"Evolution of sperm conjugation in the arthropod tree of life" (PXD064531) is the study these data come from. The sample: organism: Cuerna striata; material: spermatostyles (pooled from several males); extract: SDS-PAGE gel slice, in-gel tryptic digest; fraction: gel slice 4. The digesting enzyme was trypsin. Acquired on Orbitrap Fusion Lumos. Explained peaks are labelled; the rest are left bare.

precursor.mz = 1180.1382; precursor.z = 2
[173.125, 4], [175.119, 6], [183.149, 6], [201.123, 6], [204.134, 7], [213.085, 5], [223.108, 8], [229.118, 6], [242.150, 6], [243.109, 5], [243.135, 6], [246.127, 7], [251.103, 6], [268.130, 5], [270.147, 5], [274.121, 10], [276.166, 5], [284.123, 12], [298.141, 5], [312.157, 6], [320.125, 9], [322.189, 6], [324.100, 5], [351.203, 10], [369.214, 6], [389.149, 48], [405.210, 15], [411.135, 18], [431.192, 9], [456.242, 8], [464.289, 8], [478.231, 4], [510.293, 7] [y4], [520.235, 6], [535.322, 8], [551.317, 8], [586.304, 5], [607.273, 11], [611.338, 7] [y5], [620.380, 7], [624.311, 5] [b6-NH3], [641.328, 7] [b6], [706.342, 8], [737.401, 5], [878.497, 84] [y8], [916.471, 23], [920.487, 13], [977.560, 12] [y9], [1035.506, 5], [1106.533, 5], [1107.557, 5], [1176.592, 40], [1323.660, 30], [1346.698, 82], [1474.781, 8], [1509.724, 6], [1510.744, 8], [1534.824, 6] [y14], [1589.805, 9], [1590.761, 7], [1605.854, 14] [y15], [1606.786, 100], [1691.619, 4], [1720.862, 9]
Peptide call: GLVENQLAAC(+57.02)VNIVPGITSIYK (highly likely, 90%)
PTMs: carbamidomethylation on C10; Formula: C105H175N27O32S; Theoretical neutral mass: 2358.2617 Da; Error: +0.1 ppm; Intensity explained: 17%; Observed mass: 2358.262 Da; Stretches of unproven order: G1-Q6, A9-I13, P15-I17, S19-K22
Apparently also in the isolation window: SYC(+57.02)LDIPGEFPYPIVSDETR, charge 2, m/z 1179.55; its peaks: y1 (175.119) | b2 (251.103) | y2 (276.166) | y3 (405.210) | b3 (411.135) | y4 (520.235) | y8 (916.471) | y10 (1176.592) | y11 (1323.660) | y13 (1509.724)